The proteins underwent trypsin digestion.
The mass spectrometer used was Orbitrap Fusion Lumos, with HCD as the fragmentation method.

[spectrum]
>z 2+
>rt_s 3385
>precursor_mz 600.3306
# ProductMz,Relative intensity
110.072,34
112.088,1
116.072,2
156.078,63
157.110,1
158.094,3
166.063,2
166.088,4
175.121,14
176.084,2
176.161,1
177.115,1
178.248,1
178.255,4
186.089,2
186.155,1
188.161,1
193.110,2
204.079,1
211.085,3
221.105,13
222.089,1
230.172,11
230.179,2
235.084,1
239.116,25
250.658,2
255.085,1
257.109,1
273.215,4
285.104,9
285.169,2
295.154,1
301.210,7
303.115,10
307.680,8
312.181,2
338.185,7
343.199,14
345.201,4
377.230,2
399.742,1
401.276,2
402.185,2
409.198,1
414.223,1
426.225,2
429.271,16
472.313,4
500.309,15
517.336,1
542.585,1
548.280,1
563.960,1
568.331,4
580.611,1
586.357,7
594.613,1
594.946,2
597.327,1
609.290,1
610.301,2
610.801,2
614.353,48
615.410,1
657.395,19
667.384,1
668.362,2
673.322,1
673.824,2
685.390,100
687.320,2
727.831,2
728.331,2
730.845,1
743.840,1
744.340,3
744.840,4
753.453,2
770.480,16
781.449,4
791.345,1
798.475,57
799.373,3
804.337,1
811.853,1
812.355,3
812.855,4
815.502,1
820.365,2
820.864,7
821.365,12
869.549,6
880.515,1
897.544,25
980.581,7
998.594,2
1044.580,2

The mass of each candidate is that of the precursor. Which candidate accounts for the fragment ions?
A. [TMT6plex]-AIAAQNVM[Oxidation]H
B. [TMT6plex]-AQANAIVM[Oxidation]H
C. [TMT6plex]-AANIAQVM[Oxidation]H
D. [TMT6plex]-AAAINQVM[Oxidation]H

B

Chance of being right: 0.99
Labelled peaks: 685.390 = b5+; 156.078 = y1+; 798.475 = b6+; 614.353 = b4+; 110.072 = imm. H; 897.544 = b7+; 239.116 = y2-CH4SO+; 657.395 = a5+; 770.480 = a6+; 429.271 = b2+; 500.309 = b3+; 230.172 = tag ion; 303.115 = y2+; 285.104 = y2-H2O+; 980.581 = b8-CH4SO+; 301.210 = b1+; 586.357 = a4+; 338.185 = y3-CH4SO+; 869.549 = a7+; 568.331 = precursor-CH4SO++; 472.313 = a3+; 781.449 = b6-NH3+; 273.215 = a1+; 158.094 = int AN-CO; 401.276 = a2+; 402.185 = y3+; 1044.580 = b8+; 186.089 = int AN; 668.362 = b5-NH3+; 880.515 = b7-NH3+; 597.327 = b4-NH3+; 667.384 = b5-H2O+